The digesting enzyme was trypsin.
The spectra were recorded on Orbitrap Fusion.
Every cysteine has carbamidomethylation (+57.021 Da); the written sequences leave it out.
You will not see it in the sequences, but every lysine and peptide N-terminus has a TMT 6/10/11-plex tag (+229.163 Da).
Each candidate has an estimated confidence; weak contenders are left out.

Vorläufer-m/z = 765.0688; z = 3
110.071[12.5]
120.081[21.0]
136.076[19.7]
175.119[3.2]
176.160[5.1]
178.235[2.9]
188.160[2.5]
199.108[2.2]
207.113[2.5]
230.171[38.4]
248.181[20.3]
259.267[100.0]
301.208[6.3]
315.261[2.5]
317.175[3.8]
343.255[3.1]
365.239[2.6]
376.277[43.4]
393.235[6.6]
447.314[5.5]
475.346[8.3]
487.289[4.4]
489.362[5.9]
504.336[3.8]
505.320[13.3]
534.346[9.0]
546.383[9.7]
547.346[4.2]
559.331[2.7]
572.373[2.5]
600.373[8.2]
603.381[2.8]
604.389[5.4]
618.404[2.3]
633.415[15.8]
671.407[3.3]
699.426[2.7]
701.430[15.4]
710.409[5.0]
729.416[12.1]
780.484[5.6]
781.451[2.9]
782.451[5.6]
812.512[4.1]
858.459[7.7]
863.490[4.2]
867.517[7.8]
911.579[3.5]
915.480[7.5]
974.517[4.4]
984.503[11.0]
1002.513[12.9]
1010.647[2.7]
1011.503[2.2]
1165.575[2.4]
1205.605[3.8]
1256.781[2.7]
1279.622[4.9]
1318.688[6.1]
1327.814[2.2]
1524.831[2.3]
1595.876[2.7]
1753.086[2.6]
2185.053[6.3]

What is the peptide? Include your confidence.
{"AWLEEGSYNFSFSGLK": "almost certain, 99%"}

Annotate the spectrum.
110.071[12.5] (unassigned)
120.081[21.0] (imm. F)
136.076[19.7] (imm. Y)
175.119[3.2] (unassigned)
176.160[5.1] (unassigned)
178.235[2.9] (unassigned)
188.160[2.5] (unassigned)
199.108[2.2] (unassigned)
207.113[2.5] (unassigned)
230.171[38.4] (tag ion)
248.181[20.3] (unassigned)
259.267[100.0] (unassigned)
301.208[6.3] (b(1))
315.261[2.5] (unassigned)
317.175[3.8] (unassigned)
343.255[3.1] (unassigned)
365.239[2.6] (unassigned)
376.277[43.4] (y(1))
393.235[6.6] (unassigned)
447.314[5.5] (unassigned)
475.346[8.3] (unassigned)
487.289[4.4] (b(2))
489.362[5.9] (y(2))
504.336[3.8] (unassigned)
505.320[13.3] (unassigned)
534.346[9.0] (unassigned)
546.383[9.7] (y(3))
547.346[4.2] (unassigned)
559.331[2.7] (unassigned)
572.373[2.5] (a(3))
600.373[8.2] (b(3))
603.381[2.8] (unassigned)
604.389[5.4] (unassigned)
618.404[2.3] (unassigned)
633.415[15.8] (y(4))
671.407[3.3] (unassigned)
699.426[2.7] (unassigned)
701.430[15.4] (unassigned)
710.409[5.0] (unassigned)
729.416[12.1] (b(4))
780.484[5.6] (y(5))
781.451[2.9] (unassigned)
782.451[5.6] (unassigned)
812.512[4.1] (unassigned)
858.459[7.7] (b(5))
863.490[4.2] (unassigned)
867.517[7.8] (y(6))
911.579[3.5] (unassigned)
915.480[7.5] (b(6))
974.517[4.4] (a(7))
984.503[11.0] (b(7)-H2O)
1002.513[12.9] (b(7))
1010.647[2.7] (unassigned)
1011.503[2.2] (unassigned)
1165.575[2.4] (b(8))
1205.605[3.8] (unassigned)
1256.781[2.7] (unassigned)
1279.622[4.9] (b(9))
1318.688[6.1] (unassigned)
1327.814[2.2] (unassigned)
1524.831[2.3] (unassigned)
1595.876[2.7] (unassigned)
1753.086[2.6] (unassigned)
2185.053[6.3] (unassigned)